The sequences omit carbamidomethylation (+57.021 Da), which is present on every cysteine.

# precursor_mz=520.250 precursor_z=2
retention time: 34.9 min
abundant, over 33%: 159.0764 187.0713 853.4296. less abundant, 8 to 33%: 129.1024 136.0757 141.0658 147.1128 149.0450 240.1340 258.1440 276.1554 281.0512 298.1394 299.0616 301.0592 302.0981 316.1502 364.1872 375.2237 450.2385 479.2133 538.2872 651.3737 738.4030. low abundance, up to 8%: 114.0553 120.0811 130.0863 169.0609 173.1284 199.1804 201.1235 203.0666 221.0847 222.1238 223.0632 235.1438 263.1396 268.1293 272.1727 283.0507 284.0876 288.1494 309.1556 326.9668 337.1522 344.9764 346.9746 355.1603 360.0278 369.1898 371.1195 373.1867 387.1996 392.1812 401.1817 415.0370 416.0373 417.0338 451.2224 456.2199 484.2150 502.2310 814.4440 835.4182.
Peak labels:
147.11	y1+ +K
276.16	y2+ +E
375.22	y3+ +V
538.29	y4+ +Y
651.37	y5+ +L
738.40	y6+ +S
853.43	y7+ +D
187.07	b2+ +DA
302.10	b3+ +D
129.10	y1-H2O+
130.09	y1-NH3+
258.14	y2-H2O+
835.42	y7-H2O+
169.06	b2-H2O+
284.09	b3-H2O+
371.12	b4-H2O+
159.08	a2+
173.13	int. SL-CO
201.12	int. SL
203.07	int. DS
235.14	int. YV-CO
263.14	int. YV
298.14	int. DSL-H2O
316.15	int. DSL
364.19	int. SLY
392.18	int. YVE
479.21	int. DSLY
136.08	immonium Y
Putative IDs: {"DADSLYVEK": 0.99}
Mods: none
Theoretical neutral mass: 1038.4870 Da
Share of listed intensity explained: 66%
Protein: Tyrosine--tRNA ligase, cytoplasmic (YARS1, P54577)
Residues: 383-391
Species: Homo sapiens

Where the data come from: Organism: Homo sapiens. For these spectra the fragmentation method was HCD.